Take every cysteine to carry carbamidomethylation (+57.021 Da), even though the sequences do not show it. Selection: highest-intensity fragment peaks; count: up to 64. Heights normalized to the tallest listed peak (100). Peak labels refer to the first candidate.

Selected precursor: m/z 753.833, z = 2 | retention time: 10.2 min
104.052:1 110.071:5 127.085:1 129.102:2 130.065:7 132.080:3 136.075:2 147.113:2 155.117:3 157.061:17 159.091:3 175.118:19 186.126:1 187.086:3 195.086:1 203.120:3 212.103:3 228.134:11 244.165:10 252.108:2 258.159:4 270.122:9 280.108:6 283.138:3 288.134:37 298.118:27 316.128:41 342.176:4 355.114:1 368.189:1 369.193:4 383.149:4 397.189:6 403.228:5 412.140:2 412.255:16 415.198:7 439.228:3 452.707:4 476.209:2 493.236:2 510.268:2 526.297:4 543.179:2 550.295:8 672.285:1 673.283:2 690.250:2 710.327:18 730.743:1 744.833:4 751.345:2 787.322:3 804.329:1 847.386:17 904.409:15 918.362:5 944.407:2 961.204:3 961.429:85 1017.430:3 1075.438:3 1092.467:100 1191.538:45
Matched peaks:
y1: 175.12
y3: 403.23
y4: 550.30
y5: 710.33
y6: 847.39
y7: 904.41
y7^2: 452.71
y8: 961.43
y9: 1092.47
y10: 1191.54
b2: 316.13
b3: 415.20
y8-NH3: 944.41
y9-NH3: 1075.44
b2-H2O: 298.12
b3-H2O: 397.19
a2: 288.13
precursor-H2O^2: 744.83
internal GH: 195.09
internal GGH: 252.11
internal MGGH: 383.15
internal GGHC: 412.14
Imm-M: 104.05
Imm-H: 110.07
Imm-W: 159.09
First choice: EWVMGGHCFLDR 99%
Formula: C66H95N19O18S2
Theoretical neutral mass: 1505.6544 Da
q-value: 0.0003

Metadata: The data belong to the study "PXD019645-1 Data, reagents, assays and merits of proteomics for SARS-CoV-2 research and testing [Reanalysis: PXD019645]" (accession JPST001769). The proteins underwent trypsin digestion. Instrument: Orbitrap Fusion Lumos.